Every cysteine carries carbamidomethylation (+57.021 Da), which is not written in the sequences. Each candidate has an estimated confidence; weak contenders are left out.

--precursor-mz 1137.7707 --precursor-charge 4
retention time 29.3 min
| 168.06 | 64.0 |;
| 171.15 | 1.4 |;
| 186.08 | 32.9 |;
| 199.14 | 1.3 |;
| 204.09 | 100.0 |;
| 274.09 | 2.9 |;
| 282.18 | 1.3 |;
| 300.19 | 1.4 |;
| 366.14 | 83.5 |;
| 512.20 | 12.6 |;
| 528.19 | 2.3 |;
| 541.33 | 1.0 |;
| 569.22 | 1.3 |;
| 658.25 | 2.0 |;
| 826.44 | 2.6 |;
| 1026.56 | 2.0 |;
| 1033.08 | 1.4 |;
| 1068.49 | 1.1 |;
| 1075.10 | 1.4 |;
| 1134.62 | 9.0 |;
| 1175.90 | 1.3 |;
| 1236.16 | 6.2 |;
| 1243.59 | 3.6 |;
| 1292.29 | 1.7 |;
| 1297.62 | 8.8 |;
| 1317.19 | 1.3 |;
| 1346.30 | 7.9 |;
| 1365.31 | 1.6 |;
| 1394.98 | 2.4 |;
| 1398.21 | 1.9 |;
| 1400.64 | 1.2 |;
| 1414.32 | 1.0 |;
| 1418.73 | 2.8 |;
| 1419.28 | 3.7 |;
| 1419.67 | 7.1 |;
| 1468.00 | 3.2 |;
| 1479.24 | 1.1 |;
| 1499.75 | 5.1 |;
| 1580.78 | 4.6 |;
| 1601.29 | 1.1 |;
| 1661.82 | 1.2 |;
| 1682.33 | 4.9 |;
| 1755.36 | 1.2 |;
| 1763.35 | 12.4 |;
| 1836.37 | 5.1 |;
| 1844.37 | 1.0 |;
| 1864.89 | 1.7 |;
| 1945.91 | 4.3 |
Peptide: VVTVAALGTNISIHKDEIGK plus an N-glycan near 2483 Da; its composition is open [90%]
Precursor neutral mass: 4547.054 Da
Annotated peaks: 168.06 ox HexNAc-2H2O; 171.15 a2; 186.08 ox HexNAc-H2O; 199.14 b2; 204.09 ox HexNAc; 282.18 b3-H2O; 300.19 b3; 366.14 ox HexHexNAc; 512.20 ox HexHexNAcFuc; 528.19 ox Hex2HexNAc; 541.33 b6; 826.44 y7; 1026.56 y9; 1033.08 Y0(2+); 1134.62 Y1(2+); 1236.16 Y2(2+); 1317.19 Y3(2+); 1398.21 Y4(2+); 1479.24 Y5(2+)

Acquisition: The enzyme used for digestion was trypsin. Ion dissociation was performed by HCD.